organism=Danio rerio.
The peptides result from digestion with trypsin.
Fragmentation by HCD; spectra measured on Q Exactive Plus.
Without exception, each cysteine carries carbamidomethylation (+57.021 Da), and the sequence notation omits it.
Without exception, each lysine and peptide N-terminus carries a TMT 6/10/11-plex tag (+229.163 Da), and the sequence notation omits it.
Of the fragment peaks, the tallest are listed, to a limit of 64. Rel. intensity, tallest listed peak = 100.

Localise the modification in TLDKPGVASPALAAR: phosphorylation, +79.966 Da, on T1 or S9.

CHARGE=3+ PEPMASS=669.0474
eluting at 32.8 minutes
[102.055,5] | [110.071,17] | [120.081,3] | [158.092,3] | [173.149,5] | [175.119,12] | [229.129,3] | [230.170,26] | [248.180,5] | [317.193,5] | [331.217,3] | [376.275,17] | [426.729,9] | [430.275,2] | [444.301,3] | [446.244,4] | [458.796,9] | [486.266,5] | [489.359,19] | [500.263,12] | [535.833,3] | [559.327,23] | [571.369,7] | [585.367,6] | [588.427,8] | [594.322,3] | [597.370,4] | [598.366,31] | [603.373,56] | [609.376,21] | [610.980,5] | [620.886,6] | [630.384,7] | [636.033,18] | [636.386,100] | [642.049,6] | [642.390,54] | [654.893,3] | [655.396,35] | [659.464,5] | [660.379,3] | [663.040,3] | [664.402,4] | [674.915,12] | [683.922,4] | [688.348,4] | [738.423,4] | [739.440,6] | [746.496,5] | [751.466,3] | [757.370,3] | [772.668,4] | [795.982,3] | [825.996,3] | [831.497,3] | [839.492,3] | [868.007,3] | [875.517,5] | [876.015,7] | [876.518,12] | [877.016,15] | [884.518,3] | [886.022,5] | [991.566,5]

The evidence from b4^2 at 458.796, b3 at 559.327 and b7^2 at 585.367 fits S9 and not T1. The modified residue is S9: TLDKPGVAS(ph)PALAAR.

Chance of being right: 0.99
Fragment assignments:
m/z 636.39: precursor-H3PO4^3
m/z 655.40: b9-H3PO4^2
m/z 598.37: y6
m/z 230.17: intact tag
m/z 559.33: b3
m/z 674.92: y12-H3PO4^2
m/z 175.12: y1
m/z 458.80: b4^2
m/z 585.37: b7^2
m/z 739.44: b11-H3PO4^2
m/z 620.89: b8^2
m/z 991.57: y11-H3PO4
m/z 317.19: y3
m/z 738.42: y8-H3PO4
m/z 331.22: b1
m/z 831.50: b13-H3PO4^2
m/z 535.83: b6^2
m/z 663.04: precursor-H2O^3
m/z 795.98: b12-H3PO4^2
m/z 158.09: y1-NH3
m/z 229.13: y2-NH3
m/z 444.30: b2
m/z 430.28: y4